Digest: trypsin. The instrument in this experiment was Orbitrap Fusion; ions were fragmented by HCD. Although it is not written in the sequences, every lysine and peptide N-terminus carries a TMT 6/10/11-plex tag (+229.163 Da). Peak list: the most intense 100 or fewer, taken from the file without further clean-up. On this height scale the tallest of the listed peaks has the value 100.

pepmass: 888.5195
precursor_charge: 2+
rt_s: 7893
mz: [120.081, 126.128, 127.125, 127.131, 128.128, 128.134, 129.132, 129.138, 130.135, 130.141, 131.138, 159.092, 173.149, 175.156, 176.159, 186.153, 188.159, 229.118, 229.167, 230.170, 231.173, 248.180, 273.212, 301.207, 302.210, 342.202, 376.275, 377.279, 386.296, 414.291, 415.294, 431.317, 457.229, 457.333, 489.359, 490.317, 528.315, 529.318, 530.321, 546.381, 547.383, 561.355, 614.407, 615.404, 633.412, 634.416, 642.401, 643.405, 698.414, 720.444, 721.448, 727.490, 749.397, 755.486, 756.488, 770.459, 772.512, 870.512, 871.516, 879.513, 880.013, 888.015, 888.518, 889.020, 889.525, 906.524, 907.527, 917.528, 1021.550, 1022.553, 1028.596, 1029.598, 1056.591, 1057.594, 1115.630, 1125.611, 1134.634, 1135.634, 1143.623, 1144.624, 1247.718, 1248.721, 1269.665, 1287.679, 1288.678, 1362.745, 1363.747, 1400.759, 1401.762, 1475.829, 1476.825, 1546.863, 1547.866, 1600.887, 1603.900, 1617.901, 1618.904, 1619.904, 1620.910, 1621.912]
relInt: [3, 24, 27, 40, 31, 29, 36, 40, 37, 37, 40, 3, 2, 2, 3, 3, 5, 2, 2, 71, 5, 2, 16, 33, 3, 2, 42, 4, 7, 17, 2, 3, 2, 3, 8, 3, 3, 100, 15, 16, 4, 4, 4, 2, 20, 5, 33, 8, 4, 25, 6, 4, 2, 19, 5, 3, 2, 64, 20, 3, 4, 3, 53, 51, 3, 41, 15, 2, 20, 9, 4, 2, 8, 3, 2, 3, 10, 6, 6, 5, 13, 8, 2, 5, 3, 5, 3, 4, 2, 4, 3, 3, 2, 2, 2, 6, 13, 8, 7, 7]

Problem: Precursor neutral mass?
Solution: It comes to 1775.024 Da, via (m/z − 1.00728) × 2.

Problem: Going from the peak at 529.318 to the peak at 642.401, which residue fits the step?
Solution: A residue mass of 113.084, that of leucine or isoleucine (L/I), matches the observed gap of 113.083.

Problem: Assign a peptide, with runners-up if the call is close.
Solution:
- ALDLLDWSSGLK | 99%

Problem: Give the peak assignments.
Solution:
reporter	126.128
reporter	127.125
reporter	127.131
reporter	128.128
reporter	128.134
reporter	129.132
reporter	129.138
reporter	130.135
reporter	130.141
reporter	131.138
imm W	159.092
int(LD)	229.118
tag ion	230.170
tag ion+i	231.173
a1	273.212
b1	301.207
b1+i	302.210
int(LDL)	342.202
y1	376.275
y1+i	377.279
a2	386.296
b2	414.291
b2+i	415.294
int(DLLD)	457.229
y2	489.359
b3	529.318
b3+i	530.321
y3	546.381
y3+i	547.383
a4	614.407
y4-18	615.404
y4	633.412
y4+i	634.416
b4	642.401
b4+i	643.405
y5	720.444
y5+i	721.448
a5	727.490
b5	755.486
b5+i	756.488
b6	870.512
b6+i	871.516
prec-18^2	879.513
prec-17^2	880.013
prec^2	888.518
prec^2+i	889.020
prec^2+2i	889.525
y6	906.524
y6+i	907.527
y7	1021.550
y7+i	1022.553
a7	1028.596
a7+i	1029.598
b7	1056.591
b7+i	1057.594
a8	1115.630
b8-18	1125.611
y8	1134.634
y8+i	1135.634
b8	1143.623
b8+i	1144.624
y9	1247.718
y9+i	1248.721
b10-18	1269.665
b10	1287.679
b10+i	1288.678
y10	1362.745
y10+i	1363.747
b11	1400.759
b11+i	1401.762
y11	1475.829
y11+i	1476.825

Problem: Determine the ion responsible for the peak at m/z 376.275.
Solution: m/z 376.275 is labelled y1, which refers to the last residue (K), charge 1+.

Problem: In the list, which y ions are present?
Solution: y1, y2, y3, y4, y5, y6, y7, y8, y9, y10 and y11.